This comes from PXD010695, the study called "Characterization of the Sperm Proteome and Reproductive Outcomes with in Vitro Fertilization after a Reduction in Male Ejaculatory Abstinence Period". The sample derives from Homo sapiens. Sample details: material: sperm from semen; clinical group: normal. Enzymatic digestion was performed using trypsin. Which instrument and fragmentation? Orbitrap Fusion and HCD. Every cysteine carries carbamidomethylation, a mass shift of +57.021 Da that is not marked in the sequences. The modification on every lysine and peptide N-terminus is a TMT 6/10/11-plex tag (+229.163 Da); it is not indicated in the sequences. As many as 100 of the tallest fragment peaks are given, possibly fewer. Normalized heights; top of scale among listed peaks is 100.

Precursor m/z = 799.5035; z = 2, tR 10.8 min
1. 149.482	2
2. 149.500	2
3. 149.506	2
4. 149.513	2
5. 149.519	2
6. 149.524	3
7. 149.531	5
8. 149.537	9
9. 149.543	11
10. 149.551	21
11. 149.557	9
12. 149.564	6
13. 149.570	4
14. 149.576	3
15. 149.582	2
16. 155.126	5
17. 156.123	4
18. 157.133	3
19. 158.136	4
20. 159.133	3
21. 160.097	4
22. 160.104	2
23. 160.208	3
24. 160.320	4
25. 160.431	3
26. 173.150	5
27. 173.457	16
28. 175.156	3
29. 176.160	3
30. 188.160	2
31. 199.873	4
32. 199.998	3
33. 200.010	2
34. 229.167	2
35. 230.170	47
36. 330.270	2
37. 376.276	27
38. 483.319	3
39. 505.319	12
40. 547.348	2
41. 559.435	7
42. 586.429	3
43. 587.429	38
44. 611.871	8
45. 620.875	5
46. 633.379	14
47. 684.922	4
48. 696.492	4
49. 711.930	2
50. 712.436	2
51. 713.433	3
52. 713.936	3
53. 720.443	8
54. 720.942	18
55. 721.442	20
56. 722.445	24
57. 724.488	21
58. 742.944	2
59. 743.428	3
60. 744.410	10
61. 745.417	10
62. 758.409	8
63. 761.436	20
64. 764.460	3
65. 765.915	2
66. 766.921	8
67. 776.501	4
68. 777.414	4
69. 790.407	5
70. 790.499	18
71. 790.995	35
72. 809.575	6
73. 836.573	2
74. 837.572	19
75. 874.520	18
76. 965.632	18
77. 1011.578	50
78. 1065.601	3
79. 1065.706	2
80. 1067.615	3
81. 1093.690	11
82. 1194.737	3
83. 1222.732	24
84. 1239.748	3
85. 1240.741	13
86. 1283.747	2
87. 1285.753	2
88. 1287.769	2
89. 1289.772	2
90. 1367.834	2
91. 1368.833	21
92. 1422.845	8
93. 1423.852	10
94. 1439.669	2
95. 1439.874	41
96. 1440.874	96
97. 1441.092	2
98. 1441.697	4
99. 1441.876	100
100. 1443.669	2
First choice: KHLQQEK
Chance of being right: 0.99
Modifications: only the fixed ones | Cleavages seen: 6 of 6 | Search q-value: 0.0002 | Protein's organism: Homo sapiens | Precursor neutral mass: 1596.992 Da | Residues whose order the peaks leave open: none
Labelled peaks:
| m/z | ion |
|---|---|
| 376.276 | y1 +K |
| 505.319 | y2 +E |
| 633.379 | y3 +Q |
| 761.436 | y4 +Q |
| 874.520 | y5 +L |
| 1011.578 | y6 +H |
| 587.429 | b1 +K |
| 724.488 | b2 +H |
| 837.572 | b3 +L |
| 965.632 | b4 +Q |
| 483.319 | b4^2 |
| 1093.690 | b5 +Q |
| 547.348 | b5^2 |
| 1222.732 | b6 +E |
| 611.871 | b6^2 |
| 743.428 | y4-18 |
| 744.410 | y4-17 |
| 559.435 | a1 |
| 696.492 | a2 |
| 809.575 | a3 |
| 1194.737 | a6 |
| 790.499 | parent-18^2 |
| 790.995 | parent-17^2 |
| 230.170 | cleaved tag |